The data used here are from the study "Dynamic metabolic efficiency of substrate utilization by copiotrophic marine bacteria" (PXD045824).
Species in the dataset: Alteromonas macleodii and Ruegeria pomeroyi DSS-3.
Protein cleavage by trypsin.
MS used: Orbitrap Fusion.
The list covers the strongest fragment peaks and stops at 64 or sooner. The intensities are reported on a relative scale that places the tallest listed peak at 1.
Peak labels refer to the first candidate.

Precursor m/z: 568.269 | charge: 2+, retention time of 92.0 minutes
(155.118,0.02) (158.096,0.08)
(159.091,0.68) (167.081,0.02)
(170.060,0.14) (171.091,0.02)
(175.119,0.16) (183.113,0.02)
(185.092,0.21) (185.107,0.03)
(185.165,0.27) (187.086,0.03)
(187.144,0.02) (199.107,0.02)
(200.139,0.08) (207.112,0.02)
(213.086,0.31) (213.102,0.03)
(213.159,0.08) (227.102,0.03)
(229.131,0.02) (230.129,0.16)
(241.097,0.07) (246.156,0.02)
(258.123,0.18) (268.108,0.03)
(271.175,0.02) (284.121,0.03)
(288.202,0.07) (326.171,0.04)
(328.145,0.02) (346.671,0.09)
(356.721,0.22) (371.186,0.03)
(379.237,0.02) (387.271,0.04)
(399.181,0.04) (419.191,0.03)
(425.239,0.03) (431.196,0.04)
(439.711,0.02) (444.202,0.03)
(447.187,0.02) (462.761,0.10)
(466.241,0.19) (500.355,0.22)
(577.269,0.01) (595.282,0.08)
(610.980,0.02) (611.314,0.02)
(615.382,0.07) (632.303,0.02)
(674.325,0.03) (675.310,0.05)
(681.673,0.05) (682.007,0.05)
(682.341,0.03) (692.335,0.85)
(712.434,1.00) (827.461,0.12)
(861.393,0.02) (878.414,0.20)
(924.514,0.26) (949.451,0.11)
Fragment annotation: 159.091 (immonium W), 175.119 (y1), 199.107 (internal-PE-CO), 227.102 (internal-PE), 229.131 (y2-NH3), 230.129 (a2), 246.156 (y2), 258.123 (b2), 284.121 (internal-PEG), 346.671 (y6^2), 431.196 (y7-NH3^2), 439.711 (y7^2), 444.202 (b3), 447.187 (internal-PEGY), 466.241 (y4), 577.269 (y5-H2O), 595.282 (y5), 674.325 (y6-H2O), 675.310 (y6-NH3), 692.335 (y6), 861.393 (y7-NH3), 878.414 (y7), 949.451 (y8)
Call: WAWPEGYAR (confidence 99%)
Molecular formula: C55H70N14O13; Matched intensity: 43%; Backbone bonds with an ion: 7 of 8; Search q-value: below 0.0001
Looks chimeric with: VLPDPDLVIR (2+, m/z 568.84): 213.159 (b2), 288.202 (y2), 387.271 (y3), 425.239 (b4), 500.355 (y4), 615.382 (y5), 712.434 (y6), 827.461 (y7), 924.514 (y8)